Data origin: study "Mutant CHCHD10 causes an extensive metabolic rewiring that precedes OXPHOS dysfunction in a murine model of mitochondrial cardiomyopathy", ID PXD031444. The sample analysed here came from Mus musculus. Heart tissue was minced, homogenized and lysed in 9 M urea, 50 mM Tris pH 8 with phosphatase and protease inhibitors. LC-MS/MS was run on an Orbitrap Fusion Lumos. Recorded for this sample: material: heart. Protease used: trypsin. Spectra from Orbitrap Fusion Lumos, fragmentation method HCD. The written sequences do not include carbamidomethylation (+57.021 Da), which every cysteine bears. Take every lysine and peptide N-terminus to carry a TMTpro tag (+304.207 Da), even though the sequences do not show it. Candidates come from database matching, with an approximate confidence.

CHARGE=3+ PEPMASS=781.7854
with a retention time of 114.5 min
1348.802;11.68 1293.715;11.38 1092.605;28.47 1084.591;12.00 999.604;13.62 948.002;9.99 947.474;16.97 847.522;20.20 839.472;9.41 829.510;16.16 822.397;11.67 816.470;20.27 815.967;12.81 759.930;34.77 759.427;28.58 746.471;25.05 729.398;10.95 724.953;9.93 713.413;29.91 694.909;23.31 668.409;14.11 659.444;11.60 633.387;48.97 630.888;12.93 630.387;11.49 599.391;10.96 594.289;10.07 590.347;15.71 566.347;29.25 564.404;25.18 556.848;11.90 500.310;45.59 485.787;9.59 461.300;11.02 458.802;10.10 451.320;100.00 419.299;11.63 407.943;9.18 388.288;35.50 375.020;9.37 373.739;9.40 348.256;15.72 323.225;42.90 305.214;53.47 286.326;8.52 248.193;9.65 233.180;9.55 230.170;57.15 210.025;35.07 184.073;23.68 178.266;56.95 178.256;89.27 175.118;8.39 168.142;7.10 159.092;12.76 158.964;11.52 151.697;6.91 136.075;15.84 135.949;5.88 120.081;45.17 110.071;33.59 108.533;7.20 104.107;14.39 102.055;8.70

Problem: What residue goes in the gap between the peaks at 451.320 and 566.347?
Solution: Gap: 115.027 | Match: aspartate (D) | Residue mass: 115.027

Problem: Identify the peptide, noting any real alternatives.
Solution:
* FKDIFQ(deam)EIFDK | firm

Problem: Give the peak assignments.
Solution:
451.320: y1
566.347: y2
713.413: y3
1084.591: y6
999.604: b3
500.310: b3(2+)
556.848: b4(2+)
630.387: b5(2+)
694.909: b6(2+)
759.427: b7(2+)
815.967: b8(2+)
102.055: imm. E
120.081: imm. F
305.214: cleaved tag
630.888: b5(2+) M+1
759.930: b7(2+) M+1
816.470: b8(2+) M+1

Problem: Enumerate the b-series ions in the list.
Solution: b3, b4, b5, b6, b7 and b8.